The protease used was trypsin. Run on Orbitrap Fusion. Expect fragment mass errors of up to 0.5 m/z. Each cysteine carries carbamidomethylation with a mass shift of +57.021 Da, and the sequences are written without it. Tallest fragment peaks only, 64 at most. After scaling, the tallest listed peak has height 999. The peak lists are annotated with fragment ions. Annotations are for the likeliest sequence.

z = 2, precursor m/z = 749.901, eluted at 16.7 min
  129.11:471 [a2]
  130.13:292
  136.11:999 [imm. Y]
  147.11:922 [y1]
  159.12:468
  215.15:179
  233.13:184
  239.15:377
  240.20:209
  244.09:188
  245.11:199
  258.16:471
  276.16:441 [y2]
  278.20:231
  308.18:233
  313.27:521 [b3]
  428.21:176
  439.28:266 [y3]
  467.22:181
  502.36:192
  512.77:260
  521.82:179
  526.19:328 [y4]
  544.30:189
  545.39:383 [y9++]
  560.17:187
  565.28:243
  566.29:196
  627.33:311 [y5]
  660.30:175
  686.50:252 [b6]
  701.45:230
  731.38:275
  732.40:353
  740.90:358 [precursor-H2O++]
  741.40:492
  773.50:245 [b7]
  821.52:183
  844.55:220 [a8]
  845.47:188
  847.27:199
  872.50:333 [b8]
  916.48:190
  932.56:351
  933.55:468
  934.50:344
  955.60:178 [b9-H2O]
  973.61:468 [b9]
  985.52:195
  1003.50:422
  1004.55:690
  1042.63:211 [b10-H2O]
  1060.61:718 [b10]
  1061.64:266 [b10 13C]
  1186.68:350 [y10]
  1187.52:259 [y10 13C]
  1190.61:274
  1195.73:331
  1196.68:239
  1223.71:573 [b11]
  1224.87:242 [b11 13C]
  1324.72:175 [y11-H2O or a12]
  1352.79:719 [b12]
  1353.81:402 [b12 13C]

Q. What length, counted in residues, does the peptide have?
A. 13 residues.

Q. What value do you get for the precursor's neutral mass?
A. Applying (m/z − 1.00728) × 2 yields 1497.787 Da.

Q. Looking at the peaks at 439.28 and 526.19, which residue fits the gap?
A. The gap amounts to 86.91; the matching residue is serine (S) at residue mass 87.03.

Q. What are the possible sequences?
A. VGRPLYSVTSYEK
Estimated confidence: 99%

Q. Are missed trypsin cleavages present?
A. Zero.

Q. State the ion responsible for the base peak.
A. The peak at m/z 136.11 belongs to imm. Y, i.e. the immonium ion of tyrosine.